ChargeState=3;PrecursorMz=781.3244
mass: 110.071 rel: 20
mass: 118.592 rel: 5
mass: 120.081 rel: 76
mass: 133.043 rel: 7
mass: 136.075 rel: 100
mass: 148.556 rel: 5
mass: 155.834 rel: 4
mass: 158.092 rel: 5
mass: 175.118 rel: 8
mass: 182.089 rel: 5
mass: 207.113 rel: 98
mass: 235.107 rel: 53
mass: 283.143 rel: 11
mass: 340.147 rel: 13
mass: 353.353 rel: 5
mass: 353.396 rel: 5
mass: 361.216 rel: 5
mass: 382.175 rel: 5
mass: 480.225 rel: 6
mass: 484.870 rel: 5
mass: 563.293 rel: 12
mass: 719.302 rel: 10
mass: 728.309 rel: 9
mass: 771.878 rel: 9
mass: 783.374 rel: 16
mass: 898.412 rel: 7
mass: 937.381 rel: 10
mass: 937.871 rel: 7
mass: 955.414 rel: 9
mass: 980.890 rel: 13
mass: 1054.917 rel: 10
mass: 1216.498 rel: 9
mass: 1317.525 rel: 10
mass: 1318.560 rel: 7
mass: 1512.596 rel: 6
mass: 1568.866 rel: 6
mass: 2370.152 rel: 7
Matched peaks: 175.118: y1, 361.216: y3, 783.374: y7, 898.412: y8, 955.414: y9, 1216.498: y11, 1317.525: y12, 937.381: y17(2+), 980.890: y18(2+), 235.107: b2, 382.175: b3, 158.092: y1-17, 719.302: y13-17(2+), 207.113: a2, 110.071: H immonium, 120.081: F immonium, 133.043: C(cam) immonium, 136.075: Y immonium
Proposed peptides:
1. AYFSC(+57.02)TSAHTC(+57.02)TGDGFAM(+15.99)VSR (confidence 90%)
Molecular formula: C97H144N28O34S3
Monoisotopic mass: 2340.9562 Da
Precursor mass error: -2.1 ppm
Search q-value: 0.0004
Protein: Succinate dehydrogenase [ubiquinone] flavoprotein subunit, mitochondrial (DASC09_063460, A0AAV5QX09)
Stretches of unproven order: A1-Y2, C5-H9, C11-T12, G15-M18, V19-S20

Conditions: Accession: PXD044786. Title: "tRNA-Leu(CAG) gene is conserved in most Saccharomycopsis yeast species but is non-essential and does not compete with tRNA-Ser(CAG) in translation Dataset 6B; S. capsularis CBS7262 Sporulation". Sample species: Saccharomycopsis capsularis. The study asks whether the tRNA-Leu(CAG) gene retained in Saccharomycopsis yeasts is used in translation, which would give Leu at CUG codons instead of the usual Ser. This dataset holds proteomes of sporulating Saccharomycopsis capsularis strain CBS7262 cells, analysed as fractionated peptides or whole cell lysate, to check the amino acid decoded at CUG sites. Enzyme used for proteolysis: trypsin. The measurements used Q Exactive as the mass spectrometer and HCD for fragmentation.